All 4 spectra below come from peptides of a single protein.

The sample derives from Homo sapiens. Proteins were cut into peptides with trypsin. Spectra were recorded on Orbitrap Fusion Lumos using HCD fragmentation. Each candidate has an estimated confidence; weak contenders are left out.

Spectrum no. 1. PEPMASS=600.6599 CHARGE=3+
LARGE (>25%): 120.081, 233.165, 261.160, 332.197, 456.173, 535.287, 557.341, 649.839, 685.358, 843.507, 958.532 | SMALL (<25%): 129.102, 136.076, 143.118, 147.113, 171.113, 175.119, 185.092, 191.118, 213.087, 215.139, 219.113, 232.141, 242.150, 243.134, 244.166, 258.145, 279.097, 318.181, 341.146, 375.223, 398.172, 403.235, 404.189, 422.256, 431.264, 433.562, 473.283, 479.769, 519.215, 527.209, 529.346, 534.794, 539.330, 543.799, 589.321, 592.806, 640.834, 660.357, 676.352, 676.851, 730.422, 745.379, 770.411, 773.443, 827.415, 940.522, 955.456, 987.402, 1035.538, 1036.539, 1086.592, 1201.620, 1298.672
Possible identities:
  LFAVAPN(+0.98)QN(+0.98)LKEQGLR | firm, 98%
Ion assignments:
imm. F: 120.08
int AV-CO: 143.12
int AV: 171.11
y1: 175.12
int PN(+0.98)-CO: 185.09
int FA-CO: 191.12
int PN(+0.98): 213.09
int FA: 219.11
a2: 233.17
int AVA: 242.15
int KE: 258.15
b2: 261.16
int FAV: 318.18
b3: 332.20
int PN(+0.98)Q: 341.15
y7 2+: 422.26
b4: 431.26
int PN(+0.98)QN(+0.98): 456.17
y4: 473.28
y8 2+: 479.77
y9-H2O 2+: 534.79
y9-NH3 2+: 535.29
y9 2+: 543.80
y11-H2O 2+: 640.83
y11 2+: 649.84
y12-H2O 2+: 676.35
y12-NH3 2+: 676.85
y12 2+: 685.36
y6: 730.42
y14 2+: 770.41
y7: 843.51
y8-H2O: 940.52
y8: 958.53
y9: 1086.59
y10: 1201.62
y11: 1298.67

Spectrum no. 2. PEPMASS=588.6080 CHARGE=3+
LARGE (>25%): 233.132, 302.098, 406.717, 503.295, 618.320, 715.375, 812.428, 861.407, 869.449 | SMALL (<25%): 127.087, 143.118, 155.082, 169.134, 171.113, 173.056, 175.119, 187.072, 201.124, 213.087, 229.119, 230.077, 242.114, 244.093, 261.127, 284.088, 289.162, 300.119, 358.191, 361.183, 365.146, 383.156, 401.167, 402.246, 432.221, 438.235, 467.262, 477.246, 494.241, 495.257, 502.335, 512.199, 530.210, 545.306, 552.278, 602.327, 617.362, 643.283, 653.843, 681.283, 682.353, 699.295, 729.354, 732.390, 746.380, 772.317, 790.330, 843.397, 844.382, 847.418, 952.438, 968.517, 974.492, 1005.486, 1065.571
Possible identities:
  M(+15.99)LPDSTEIDQDTINR | good, 95%
Ion assignments:
y1: 175.12
a2: 233.13
b2: 261.13
y2: 289.16
int PDS: 300.12
int PDST: 401.17
y3: 402.25
y4: 503.30
int PDSTE: 530.21
y5: 618.32
b6-H2O: 643.28
y6-NH3: 729.35
y6: 746.38
b7-H2O: 772.32
b7: 790.33
y7-H2O: 843.40
y7-NH3: 844.38
y7: 861.41
y8: 974.49

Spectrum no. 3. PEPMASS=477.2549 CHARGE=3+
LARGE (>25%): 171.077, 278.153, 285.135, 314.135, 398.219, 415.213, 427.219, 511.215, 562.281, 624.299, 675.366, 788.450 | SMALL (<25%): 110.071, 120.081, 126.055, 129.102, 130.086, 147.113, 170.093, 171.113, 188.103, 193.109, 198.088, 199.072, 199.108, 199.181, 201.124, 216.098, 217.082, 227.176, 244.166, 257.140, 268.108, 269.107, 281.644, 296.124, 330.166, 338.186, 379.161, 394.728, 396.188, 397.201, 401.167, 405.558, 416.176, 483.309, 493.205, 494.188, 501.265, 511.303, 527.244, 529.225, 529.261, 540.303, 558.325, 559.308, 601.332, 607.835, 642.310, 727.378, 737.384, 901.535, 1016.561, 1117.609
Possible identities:
  QSPTDILLFHMK | firm, 99%
Ion assignments:
imm. H: 110.07
imm. F: 120.08
y1-H2O: 129.10
y1-NH3: 130.09
y1: 147.11
int PT-CO: 171.11
a2: 188.10
b2-H2O: 198.09
b2-NH3: 199.07
int PT: 199.11
int IL-CO: 199.18
b2: 216.10
int TD: 217.08
int IL: 227.18
int FH-CO: 257.14
int HM: 269.11
y2: 278.15
y4 2+: 281.64
int FH: 285.14
b3-NH3: 296.12
int PTD: 314.14
int TDI: 330.17
y5 2+: 338.19
y6 2+: 394.73
b4-H2O: 396.19
y3-H2O: 397.20
int LFH: 398.22
int SPTD: 401.17
y10 3+: 405.56
y3: 415.21
int FHM: 416.18
int PTDI: 427.22
b5-H2O: 511.22
int LLFH: 511.30
b5: 529.23
int LFHM: 529.26
int PTDIL: 540.30
y9 2+: 559.31
y4: 562.28
y10 2+: 607.84
b6-H2O: 624.30
b6: 642.31
y5: 675.37
b7-H2O: 737.38
y6: 788.45
y7: 901.54
y8: 1016.56
y9: 1117.61

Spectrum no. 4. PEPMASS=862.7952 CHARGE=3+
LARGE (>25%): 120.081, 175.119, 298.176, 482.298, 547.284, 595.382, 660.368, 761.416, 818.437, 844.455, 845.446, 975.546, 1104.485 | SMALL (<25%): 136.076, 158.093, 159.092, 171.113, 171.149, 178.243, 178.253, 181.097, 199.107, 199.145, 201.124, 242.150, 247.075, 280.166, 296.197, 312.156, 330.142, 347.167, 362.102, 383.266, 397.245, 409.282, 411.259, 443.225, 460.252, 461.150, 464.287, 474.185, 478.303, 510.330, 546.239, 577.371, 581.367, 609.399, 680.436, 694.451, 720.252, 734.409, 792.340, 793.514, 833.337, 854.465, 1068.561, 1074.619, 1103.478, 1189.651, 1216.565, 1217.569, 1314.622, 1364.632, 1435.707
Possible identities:
  VVPTVLALGSDVDMDVLTTLSLGDR | firm, 99%
Ion assignments:
y1-NH3: 158.09
int LG: 171.11
a2: 171.15
y1: 175.12
int PT-H2O: 181.10
int PT: 199.11
b2: 199.15
int TV: 201.12
int ALG: 242.15
int DM: 247.08
int VPT-H2O: 280.17
b3: 296.20
int VPT: 298.18
y3-NH3: 330.14
y3: 347.17
int DMD: 362.10
b4: 397.25
int PTVL: 411.26
y4-NH3: 443.23
y4: 460.25
b5-H2O: 478.30
int PTVLA: 482.30
y5: 547.28
int PTVLAL: 595.38
b6: 609.40
y6: 660.37
b7: 680.44
y7: 761.42
b8: 793.51
y8-H2O: 844.46
y9: 975.55
y10: 1074.62
y11: 1189.65
y13: 1435.71

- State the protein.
  Collagen alpha-2(VI) chain (COL6A2, P12110).

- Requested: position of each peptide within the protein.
  QSPTDILLFHMK (60-71), LFAVAPNQNLKEQGLR (187-202), MLPDSTEIDQDTINR (219-233), VVPTVLALGSDVDMDVLTTLSLGDR (969-993).

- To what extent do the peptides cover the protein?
  68 out of 1019 residues (7%).